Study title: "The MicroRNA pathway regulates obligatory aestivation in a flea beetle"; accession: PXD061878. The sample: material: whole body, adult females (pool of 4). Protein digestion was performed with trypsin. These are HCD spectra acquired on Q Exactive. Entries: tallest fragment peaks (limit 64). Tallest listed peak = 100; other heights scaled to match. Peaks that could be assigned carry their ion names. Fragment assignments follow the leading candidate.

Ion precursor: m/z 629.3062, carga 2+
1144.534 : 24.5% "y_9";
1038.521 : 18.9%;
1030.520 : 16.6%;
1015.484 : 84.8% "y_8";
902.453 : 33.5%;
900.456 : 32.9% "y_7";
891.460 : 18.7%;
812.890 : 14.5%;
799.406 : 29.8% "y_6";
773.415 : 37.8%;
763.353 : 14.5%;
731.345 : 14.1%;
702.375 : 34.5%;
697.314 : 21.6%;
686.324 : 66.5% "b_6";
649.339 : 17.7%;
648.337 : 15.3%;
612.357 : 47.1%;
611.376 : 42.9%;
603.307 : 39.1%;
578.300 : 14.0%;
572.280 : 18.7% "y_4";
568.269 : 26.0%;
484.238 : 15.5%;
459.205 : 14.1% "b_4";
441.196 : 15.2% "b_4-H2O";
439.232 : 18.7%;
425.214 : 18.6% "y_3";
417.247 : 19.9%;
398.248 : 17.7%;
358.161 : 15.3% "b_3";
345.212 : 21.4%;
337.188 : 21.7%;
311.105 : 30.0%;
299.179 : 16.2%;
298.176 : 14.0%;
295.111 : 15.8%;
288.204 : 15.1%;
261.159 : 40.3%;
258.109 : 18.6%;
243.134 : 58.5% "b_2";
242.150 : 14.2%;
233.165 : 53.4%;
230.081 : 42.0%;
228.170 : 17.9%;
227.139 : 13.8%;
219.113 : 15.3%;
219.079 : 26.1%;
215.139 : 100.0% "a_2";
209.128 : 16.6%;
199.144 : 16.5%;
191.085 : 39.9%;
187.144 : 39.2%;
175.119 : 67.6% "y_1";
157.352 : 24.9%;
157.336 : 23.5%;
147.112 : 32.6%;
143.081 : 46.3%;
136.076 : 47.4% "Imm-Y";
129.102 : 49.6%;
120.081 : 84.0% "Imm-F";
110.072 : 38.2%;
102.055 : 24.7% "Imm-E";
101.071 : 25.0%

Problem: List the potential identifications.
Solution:
- LEDTINFSYR (strong)

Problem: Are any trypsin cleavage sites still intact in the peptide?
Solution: No.